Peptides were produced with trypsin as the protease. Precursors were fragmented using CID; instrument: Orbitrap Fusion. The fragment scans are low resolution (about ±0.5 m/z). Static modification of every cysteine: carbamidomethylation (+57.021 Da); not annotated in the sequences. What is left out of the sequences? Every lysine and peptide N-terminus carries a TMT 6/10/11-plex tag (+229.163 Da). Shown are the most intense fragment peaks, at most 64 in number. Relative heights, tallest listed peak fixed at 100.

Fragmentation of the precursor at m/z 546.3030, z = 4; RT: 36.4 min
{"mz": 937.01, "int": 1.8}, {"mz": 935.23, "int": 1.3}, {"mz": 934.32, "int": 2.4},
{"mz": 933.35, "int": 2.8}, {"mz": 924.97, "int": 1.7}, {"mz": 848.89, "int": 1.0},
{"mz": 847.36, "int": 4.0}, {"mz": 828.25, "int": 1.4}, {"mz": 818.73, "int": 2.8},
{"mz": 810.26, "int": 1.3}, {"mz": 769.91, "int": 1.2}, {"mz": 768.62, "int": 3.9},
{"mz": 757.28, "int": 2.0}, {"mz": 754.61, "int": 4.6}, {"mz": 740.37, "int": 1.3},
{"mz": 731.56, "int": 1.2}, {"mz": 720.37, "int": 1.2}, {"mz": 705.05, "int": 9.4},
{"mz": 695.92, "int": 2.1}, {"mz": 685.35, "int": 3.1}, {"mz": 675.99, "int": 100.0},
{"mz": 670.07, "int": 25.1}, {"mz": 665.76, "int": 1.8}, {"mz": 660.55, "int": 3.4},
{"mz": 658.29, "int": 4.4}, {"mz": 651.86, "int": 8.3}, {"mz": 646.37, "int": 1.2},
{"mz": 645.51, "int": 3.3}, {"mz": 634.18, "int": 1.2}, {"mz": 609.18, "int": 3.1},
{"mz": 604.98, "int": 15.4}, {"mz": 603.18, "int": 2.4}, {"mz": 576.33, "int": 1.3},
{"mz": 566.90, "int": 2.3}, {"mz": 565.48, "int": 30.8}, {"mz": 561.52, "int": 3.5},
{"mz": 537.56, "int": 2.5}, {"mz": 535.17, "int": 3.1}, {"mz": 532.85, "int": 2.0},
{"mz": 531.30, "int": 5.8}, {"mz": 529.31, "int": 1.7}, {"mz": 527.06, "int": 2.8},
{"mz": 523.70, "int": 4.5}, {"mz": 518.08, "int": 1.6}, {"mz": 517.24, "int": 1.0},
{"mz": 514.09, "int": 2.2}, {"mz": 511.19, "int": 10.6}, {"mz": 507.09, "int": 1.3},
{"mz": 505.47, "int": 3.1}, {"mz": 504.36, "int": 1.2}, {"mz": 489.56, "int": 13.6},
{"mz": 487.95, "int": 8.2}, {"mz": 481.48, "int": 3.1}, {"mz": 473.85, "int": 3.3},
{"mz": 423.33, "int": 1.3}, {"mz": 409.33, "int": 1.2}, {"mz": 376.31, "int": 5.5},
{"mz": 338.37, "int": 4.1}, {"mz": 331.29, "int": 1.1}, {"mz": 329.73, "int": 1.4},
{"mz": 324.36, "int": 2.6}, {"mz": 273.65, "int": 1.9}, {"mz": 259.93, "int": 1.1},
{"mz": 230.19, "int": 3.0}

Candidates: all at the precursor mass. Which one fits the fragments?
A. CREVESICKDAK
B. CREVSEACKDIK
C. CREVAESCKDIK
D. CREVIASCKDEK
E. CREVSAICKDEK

The answer is C. How many b and y ions match? 7 for A, 14 for B, 17 for C, 11 for D and 10 for E.

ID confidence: 0.99
Peaks accounted for:
338.37  b3 2+
376.31  y1
481.48  y4 2+
487.95  b6 2+
489.56  y2
531.30  b7 2+
561.52  y5 2+
565.48  b10 3+
604.98  y6 2+
658.29  b3-NH3
705.05  y8 2+
754.61  y9 2+
847.36  b10 2+